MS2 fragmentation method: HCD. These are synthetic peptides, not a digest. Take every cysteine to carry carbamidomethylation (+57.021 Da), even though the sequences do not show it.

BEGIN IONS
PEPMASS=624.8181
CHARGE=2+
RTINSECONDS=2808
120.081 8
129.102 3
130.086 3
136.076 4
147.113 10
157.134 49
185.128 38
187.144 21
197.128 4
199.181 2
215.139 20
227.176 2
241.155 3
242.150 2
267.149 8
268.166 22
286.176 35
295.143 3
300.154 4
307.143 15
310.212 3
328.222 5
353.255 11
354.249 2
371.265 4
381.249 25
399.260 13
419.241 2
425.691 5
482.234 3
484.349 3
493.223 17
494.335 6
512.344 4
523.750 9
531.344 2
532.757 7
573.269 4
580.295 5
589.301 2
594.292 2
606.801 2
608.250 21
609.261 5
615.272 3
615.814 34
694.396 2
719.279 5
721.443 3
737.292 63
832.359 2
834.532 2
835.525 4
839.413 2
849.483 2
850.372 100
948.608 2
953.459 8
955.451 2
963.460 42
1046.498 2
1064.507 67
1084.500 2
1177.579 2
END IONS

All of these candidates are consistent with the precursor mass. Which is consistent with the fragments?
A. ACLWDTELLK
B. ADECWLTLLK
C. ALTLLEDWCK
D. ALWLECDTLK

C. b and y ions that find a matching peak: 3 for A, 3 for B, 16 for C and 6 for D.

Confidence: very high, 99%
Peak assignments: 850.372 = y6, 1064.507 = y8, 737.292 = y5, 157.134 = a2, 963.460 = y7, 185.128 = b2, 286.176 = b3, 615.814 = prec-H2O++, 381.249 = b4-H2O, 268.166 = b3-H2O, 608.250 = y4, 187.144 = int(LT-CO), 215.139 = int(LT), 493.223 = y3, 307.143 = y2, 399.260 = b4, 147.113 = y1, 523.750 = y8-H2O++, 532.757 = y8++, 494.335 = b5-H2O, 580.295 = y9-H2O++, 719.279 = y5-H2O, 328.222 = int(LTL), 425.691 = y6++, 512.344 = b5, 197.128 = int(LT-H2O), 371.265 = a4, 484.349 = a5, 310.212 = int(LTL-H2O), 130.086 = y1-NH3, 129.102 = y1-H2O, 482.234 = y7++, 199.181 = int(LL-CO), 1046.498 = y8-H2O, 227.176 = int(LL), 832.359 = y6-H2O, 589.301 = y9++